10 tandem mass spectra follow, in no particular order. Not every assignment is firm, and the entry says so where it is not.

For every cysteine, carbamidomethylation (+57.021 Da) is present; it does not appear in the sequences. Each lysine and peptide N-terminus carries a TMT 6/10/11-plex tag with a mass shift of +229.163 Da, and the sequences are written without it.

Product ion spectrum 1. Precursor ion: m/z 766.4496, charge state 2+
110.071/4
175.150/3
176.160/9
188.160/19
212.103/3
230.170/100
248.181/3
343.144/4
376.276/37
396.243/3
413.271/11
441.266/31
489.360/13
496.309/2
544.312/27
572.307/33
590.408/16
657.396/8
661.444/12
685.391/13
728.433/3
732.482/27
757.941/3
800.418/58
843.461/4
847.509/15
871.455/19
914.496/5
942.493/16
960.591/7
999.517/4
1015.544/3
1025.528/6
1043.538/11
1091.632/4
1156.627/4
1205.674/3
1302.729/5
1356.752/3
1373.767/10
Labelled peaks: intact tag = 230.17 | y1 = 376.28 | a2 = 413.27 | b2 = 441.27 | y2 = 489.36 | a3 = 544.31 | b3 = 572.31 | y3 = 590.41 | a4 = 657.40 | y4 = 661.44 | b4 = 685.39 | y5 = 732.48 | p-NH3^2 = 757.94 | b5 = 800.42 | a6 = 843.46 | y6 = 847.51 | b6 = 871.46 | a7 = 914.50 | b7 = 942.49 | y7 = 960.59 | a8 = 1015.54 | b8-H2O = 1025.53 | b8 = 1043.54 | y8 = 1091.63 | b9 = 1156.63 | y9 = 1205.67
Suggested sequence: PNMIDAATLK
Match probability: 99%
Runners-up: -
Monoisotopic mass: 1530.8845 Da
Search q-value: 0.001

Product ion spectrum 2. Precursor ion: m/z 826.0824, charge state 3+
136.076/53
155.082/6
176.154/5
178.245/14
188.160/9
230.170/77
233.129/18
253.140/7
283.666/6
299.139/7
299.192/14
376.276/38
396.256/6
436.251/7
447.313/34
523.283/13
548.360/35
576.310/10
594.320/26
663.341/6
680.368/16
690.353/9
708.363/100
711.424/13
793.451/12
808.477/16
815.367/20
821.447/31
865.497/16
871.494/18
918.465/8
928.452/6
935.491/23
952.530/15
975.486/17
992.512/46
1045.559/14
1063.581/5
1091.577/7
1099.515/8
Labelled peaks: Imm-Y = 136.08 | intact tag = 230.17 | y1 = 376.28 | y2 = 447.31 | y3 = 548.36 | y4 = 711.42 | y5 = 808.48 | b5 = 815.37 | y6 = 865.50 | b6 = 928.45 | y7 = 952.53 | b8 = 1099.52
Suggested sequence: CH[+15.9949]SANLNGVYYSGPYTAK
Match probability: 70%
Runners-up: none of these (confidence 30%)

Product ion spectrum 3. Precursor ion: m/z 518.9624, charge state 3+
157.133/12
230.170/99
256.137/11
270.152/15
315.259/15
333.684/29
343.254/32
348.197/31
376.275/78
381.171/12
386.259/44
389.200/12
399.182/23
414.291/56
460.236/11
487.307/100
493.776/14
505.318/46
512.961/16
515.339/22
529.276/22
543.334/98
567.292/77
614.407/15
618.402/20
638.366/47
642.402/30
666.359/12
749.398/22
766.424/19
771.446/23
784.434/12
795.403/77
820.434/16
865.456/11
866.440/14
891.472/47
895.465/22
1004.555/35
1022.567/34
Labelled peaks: intact tag = 230.17 | a1 = 315.26 | b1 = 343.25 | y1 = 376.28 | b2 = 414.29 | y2-H2O = 487.31 | y2 = 505.32 | p-H2O^3 = 512.96 | b3 = 567.29 | y3 = 618.40 | a4 = 638.37 | b4 = 666.36 | b5 = 795.40 | b6 = 866.44
Suggested sequence: LAEVEAALEK plus an aluminium ion in place of three protons (+23.958 Da), site not determined
Match probability: 90%
Runners-up: -

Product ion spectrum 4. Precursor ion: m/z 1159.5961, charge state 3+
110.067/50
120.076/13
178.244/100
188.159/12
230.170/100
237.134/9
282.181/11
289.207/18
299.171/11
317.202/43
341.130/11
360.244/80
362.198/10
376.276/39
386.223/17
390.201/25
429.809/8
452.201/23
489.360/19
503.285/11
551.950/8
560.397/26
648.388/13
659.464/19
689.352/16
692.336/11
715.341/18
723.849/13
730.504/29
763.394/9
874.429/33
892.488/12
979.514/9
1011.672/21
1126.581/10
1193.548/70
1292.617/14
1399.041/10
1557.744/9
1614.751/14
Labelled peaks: intact tag = 230.17 | internal PAL = 282.18 | internal QGI = 299.17 | y1 = 376.28 | b1 = 390.20 | y2 = 489.36 | b2 = 503.29 | y3 = 560.40 | y4 = 659.46 | b4 = 689.35 | b11^2 = 715.34 | y5 = 730.50 | b6 = 874.43 | y8 = 1011.67 | b9 = 1193.55 | b10 = 1292.62 | b12 = 1557.74 | b13 = 1614.75
Suggested sequence: CIGEGQFGDVHQGIYM[+15.9949]SPENPALAVAIK isolated at M+1
Match probability: 95%
Runners-up: -
Monoisotopic mass: 3474.7681 Da
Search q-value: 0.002

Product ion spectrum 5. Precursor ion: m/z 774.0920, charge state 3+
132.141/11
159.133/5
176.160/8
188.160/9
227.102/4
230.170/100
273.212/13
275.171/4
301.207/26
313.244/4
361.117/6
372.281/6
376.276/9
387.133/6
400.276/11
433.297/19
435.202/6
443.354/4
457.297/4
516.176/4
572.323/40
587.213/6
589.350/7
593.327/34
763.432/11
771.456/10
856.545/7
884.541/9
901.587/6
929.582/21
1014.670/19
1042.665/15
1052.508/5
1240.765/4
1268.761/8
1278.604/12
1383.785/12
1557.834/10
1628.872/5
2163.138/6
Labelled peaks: internal PE = 227.10 | intact tag = 230.17 | a1 = 273.21 | b1 = 301.21 | internal CEA = 361.12 | a2 = 372.28 | y1 = 376.28 | internal PEC = 387.13 | b2 = 400.28 | y2 = 433.30 | b3 = 457.30 | internal PECE = 516.18 | b4 = 572.32 | internal PECEA = 587.21 | y3 = 593.33 | y5 = 763.43 | a5 = 901.59 | b5 = 929.58 | a6 = 1014.67 | b6 = 1042.67 | y7 = 1052.51 | a8 = 1240.77 | b8 = 1268.76 | y9 = 1278.60 | b10 = 1557.83 | b11 = 1628.87
Suggested sequence: AVGDKLPECEAVCGK
Match probability: 99%
Runners-up: -
Monoisotopic mass: 2319.2535 Da
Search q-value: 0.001

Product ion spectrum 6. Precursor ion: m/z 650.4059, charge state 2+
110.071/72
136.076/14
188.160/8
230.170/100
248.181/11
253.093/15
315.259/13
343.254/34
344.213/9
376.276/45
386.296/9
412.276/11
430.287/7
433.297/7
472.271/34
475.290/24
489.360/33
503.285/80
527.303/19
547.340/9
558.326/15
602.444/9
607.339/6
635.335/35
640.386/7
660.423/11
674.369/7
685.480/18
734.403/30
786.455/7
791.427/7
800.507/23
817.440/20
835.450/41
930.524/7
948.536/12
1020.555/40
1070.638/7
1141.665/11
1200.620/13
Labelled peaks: intact tag = 230.17 | y1 = 376.28 | y2 = 433.30 | b3 = 527.30 | y3 = 547.34 | b4 = 640.39 | y4 = 660.42
Suggested sequence: PAEILNGK
Match probability: 85%
Runners-up: none of these (confidence 15%)
Monoisotopic mass: 1298.7964 Da
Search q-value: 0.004

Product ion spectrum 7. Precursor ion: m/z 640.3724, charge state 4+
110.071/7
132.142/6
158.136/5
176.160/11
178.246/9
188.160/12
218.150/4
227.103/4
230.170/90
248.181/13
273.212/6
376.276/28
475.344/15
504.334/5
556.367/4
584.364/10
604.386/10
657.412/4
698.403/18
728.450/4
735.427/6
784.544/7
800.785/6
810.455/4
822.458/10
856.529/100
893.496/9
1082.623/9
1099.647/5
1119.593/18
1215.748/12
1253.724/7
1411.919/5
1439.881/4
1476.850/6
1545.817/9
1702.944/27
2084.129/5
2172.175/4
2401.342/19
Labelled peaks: internal PE = 227.10 | intact tag = 230.17 | y1 = 376.28 | y2 = 475.34 | internal PEK = 584.36 | y3 = 604.39 | y4 = 735.43 | internal PEKPE = 810.46 | y5 = 822.46 | b4 = 856.53 | y6 = 893.50 | b6 = 1082.62 | y8 = 1119.59 | b7 = 1439.88 | y9 = 1476.85 | y11 = 1702.94 | b13 = 2084.13
Suggested sequence: PGKDPEKPEASMEVK
Match probability: 99%
Runners-up: -
Monoisotopic mass: 2557.4597 Da
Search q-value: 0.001

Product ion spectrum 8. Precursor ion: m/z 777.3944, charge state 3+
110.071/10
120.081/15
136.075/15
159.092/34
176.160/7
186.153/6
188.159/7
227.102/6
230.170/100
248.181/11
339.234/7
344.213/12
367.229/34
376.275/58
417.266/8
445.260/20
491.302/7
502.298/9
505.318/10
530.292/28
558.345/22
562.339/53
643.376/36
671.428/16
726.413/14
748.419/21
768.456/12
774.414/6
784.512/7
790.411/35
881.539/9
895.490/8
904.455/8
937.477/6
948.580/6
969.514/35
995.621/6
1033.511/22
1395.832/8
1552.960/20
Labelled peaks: Imm-H = 110.07 | Imm-F = 120.08 | Imm-Y = 136.08 | Imm-W = 159.09 | intact tag = 230.17 | a1 = 339.23 | b1 = 367.23 | y1 = 376.28 | a2 = 502.30 | y2 = 505.32 | b2 = 530.29 | y3 = 562.34 | b3 = 643.38 | b4-CH4SO = 726.41 | y4 = 748.42 | b4 = 790.41 | y5 = 895.49 | b6-CH4SO = 969.51 | b6 = 1033.51
Suggested sequence: HYLM[+15.9949]WGLSSDFWGEK
Match probability: 70%
Runners-up: HYLMW[+15.9949]GLSSDFWGEK (confidence 30%)
The fragments leave the site open.

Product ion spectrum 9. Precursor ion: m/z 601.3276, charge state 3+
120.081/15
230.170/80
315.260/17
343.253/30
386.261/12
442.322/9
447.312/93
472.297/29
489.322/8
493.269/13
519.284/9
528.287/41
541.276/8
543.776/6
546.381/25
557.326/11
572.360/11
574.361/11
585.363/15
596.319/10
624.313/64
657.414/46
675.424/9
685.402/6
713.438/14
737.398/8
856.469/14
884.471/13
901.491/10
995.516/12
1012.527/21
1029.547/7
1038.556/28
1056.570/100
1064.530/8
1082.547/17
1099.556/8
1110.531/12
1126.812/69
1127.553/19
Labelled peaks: Imm-F = 120.08 | intact tag = 230.17 | a1 = 315.26 | b1 = 343.25 | y2 = 447.31 | y3 = 546.38 | a3 = 596.32 | b3 = 624.31 | y4-H2O = 657.41 | y4 = 675.42 | b4 = 737.40 | a5 = 856.47 | b5 = 884.47 | y6-NH3 = 901.49 | b6 = 1012.53 | a7 = 1099.56 | b7-NH3 = 1110.53 | b7 = 1127.55
Suggested sequence: LEQLFQDEVAK + an aluminium ion in place of three protons (+23.958 Da) (site open)
Match probability: 90%
Runners-up: -

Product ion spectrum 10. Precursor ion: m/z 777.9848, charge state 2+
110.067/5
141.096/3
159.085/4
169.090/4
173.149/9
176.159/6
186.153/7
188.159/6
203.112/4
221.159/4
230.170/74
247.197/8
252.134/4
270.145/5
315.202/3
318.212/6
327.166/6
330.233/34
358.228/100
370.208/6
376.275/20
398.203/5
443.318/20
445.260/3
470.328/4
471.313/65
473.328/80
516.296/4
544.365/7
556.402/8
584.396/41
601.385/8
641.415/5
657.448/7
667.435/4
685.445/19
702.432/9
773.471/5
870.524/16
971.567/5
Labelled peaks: intact tag = 230.17 | internal TPA-H2O = 252.13 | internal TPA = 270.15 | internal PATG = 327.17 | a1 = 330.23 | b1 = 358.23 | y1 = 376.28 | internal PATGA = 398.20 | a2 = 443.32 | b2 = 471.31 | y2 = 473.33 | y3 = 544.37 | a3 = 556.40 | b3 = 584.40 | y4 = 601.39 | a4 = 657.45 | b4-H2O = 667.44 | b4 = 685.45 | y5 = 702.43 | y6 = 773.47 | y7 = 870.52 | y8 = 971.57
Suggested sequence: QLLTPATGAPK
Match probability: 99%
Runners-up: -
Monoisotopic mass: 1553.9547 Da
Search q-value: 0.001

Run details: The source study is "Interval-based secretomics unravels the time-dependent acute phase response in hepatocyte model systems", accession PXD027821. The sample was prepared from Homo sapiens. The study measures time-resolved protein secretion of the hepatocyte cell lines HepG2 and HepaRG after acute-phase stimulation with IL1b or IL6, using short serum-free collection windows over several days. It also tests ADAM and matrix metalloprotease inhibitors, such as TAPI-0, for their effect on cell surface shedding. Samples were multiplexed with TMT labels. The proteins were cleaved with trypsin. Instrument of acquisition: Q Exactive.